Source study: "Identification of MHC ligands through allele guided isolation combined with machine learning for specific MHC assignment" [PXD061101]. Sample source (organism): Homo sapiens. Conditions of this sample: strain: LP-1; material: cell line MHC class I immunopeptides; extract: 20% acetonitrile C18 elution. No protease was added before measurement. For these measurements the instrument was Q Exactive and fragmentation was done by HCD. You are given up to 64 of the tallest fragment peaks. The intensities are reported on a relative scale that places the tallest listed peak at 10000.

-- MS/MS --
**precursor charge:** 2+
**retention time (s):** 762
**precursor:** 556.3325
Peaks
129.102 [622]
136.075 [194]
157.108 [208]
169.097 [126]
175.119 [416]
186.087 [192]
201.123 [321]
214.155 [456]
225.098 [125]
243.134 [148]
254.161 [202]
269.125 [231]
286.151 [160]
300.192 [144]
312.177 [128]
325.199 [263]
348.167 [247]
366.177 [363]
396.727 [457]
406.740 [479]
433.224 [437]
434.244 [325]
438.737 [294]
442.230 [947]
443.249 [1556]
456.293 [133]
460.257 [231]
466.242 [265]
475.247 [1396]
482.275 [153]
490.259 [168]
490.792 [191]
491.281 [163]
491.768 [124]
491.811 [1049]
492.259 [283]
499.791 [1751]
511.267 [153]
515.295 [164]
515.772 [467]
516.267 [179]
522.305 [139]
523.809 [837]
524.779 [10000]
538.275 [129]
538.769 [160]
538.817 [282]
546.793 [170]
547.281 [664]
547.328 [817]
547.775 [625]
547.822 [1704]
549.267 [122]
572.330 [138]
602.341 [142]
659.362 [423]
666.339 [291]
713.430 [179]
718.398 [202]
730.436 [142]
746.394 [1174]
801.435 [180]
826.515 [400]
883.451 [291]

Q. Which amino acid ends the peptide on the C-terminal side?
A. Leucine or isoleucine, symbol L/I.

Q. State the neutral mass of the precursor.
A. The expression (m/z − 1.00728) × 2 evaluates to 1110.650 Da.

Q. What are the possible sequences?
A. {"ERIKERPAL": 0.99}

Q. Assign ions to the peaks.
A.
- b2-NH3, 269.125
- b2, 286.151
- y3, 300.192
- b6++, 406.740
- y4, 456.293
- b8-NH3++, 482.275
- y8++, 491.811
- p-H2O++, 547.328
- p-NH3++, 547.822
- y6, 713.430
- y7, 826.515